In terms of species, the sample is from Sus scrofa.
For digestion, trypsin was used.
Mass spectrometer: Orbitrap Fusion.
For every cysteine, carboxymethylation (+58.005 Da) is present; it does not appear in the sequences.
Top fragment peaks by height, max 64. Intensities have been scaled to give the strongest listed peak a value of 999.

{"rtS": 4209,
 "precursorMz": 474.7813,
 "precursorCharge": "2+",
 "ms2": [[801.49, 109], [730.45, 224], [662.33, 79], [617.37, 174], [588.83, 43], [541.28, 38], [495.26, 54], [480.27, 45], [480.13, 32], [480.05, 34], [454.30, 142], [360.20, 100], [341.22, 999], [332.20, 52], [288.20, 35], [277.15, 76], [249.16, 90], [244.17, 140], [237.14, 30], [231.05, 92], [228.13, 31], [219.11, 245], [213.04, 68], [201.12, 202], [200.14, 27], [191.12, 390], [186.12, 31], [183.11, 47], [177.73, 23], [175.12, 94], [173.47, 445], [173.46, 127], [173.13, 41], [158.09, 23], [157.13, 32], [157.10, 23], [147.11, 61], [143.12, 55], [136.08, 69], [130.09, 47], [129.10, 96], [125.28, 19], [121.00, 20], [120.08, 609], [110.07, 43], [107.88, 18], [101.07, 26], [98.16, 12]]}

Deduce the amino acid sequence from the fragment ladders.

A neutral mass of 947.548 Da follows from the precursor at m/z 474.7813 with charge 2+.

y series | from C-terminus | start H2O + H+ (19.018):
y1 147.11: +128.09 = K
y2 244.17: +97.06 = P
y3 341.22: +97.05 = P
y4 454.30: +113.08 = L/I
y5 617.37: +163.07 = Y
y6 730.45: +113.08 = L/I
y7 801.49: +71.04 = A
Final y -> MH+: 147.07 = F

b series | from N-terminus | start H+ (1.007):
b2 219.11: +218.10 = possibly A + F (order not shown)
b3 332.20: +113.09 = L/I
b4 495.26: +163.06 = Y

Match: FAIYLPPK, calculated mass 947.548 Da. Caveat: nothing in these steps tells L from I.

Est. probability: 0.99
Fragment assignments:
  120.08 imm(F)
  129.10 y1-18
  130.09 y1-17
  136.08 imm(Y)
  147.11 y1
  191.12 a2
  219.11 b2
  244.17 y2
  249.16 int(IY-28)
  277.15 int(IY)
  332.20 b3
  341.22 y3
  454.30 y4
  495.26 b4
  617.37 y5
  730.45 y6
  801.49 y7